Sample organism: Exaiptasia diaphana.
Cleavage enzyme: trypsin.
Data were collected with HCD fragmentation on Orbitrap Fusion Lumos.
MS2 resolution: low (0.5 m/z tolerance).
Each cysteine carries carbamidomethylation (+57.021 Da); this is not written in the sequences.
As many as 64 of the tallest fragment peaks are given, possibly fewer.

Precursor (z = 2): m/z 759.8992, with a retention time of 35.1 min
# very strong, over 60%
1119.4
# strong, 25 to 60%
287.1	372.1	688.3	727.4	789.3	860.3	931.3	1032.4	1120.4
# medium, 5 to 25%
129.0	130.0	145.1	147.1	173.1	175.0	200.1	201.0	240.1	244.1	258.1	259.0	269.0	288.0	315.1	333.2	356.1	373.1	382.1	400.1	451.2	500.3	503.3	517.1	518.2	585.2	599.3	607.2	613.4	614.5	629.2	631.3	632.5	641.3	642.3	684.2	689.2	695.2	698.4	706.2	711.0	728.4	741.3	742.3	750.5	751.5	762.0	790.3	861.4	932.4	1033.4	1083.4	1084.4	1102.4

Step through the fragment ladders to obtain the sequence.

A neutral mass of 1517.784 Da follows from the precursor at m/z 759.8992 with charge 2+.

The y ions, taken from the C-terminus, build up from water plus a proton (19.018):
y1 175.0: +156.0 = R
y3 333.2: +158.2 = tentatively A + S, or G + T, order unknown
y5 503.3: +170.1 = tentatively A + V, or G + L/I, order unknown
y6 631.3: +128.0 = K/Q
y7 688.3: +57.0 = G
y8 789.3: +101.0 = T
y9 860.3: +71.0 = A
y10 931.3: +71.0 = A
y11 1032.4: +101.1 = T
y12 1119.4: +87.0 = S
Intact peptide (MH+) less the final y ion: 399.4 = residues left unassigned

b series read N-terminus first; origin at a proton (1.007):
b2 173.1: +172.1 = tentatively A + T, or D + G, order unknown
b(n) 287.1: +114.0 = possibly N, or G + G
b(n) 400.1: +113.0 = L/I

The steps fix [172.1 Da][114.0 Da]LSTAATG(K/Q)[170.1 Da][158.2 Da]R, where a mass stands for residues that they leave open. I and L are not distinguished.

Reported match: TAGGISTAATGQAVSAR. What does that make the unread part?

TA accounts for the 172.1 gap (calc. 172.085).
GG accounts for the 114.0 gap (calc. 114.043).
AV accounts for the 170.1 gap (calc. 170.106).
SA accounts for the 158.2 gap (calc. 158.069).
Its calculated mass is 1517.780 Da, and the precursor gives 1517.784.

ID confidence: 0.99
Peaks accounted for: 145.1 (a2) | 173.1 (b2) | 175.0 (y1) | 269.0 (b4-H2O) | 287.1 (b4) | 315.1 (y3-H2O) | 333.2 (y3) | 372.1 (a5) | 382.1 (b5-H2O) | 400.1 (b5) | 503.3 (y5) | 631.3 (y6) | 641.3 (b8-H2O) | 688.3 (y7) | 689.2 (y7 iso1) | 789.3 (y8) | 790.3 (y8 iso1) | 860.3 (y9) | 861.4 (y9 iso1) | 931.3 (y10) | 932.4 (y10 iso1) | 1032.4 (y11) | 1033.4 (y11 iso1) | 1102.4 (y12-NH3) | 1119.4 (y12) | 1120.4 (y12 iso1)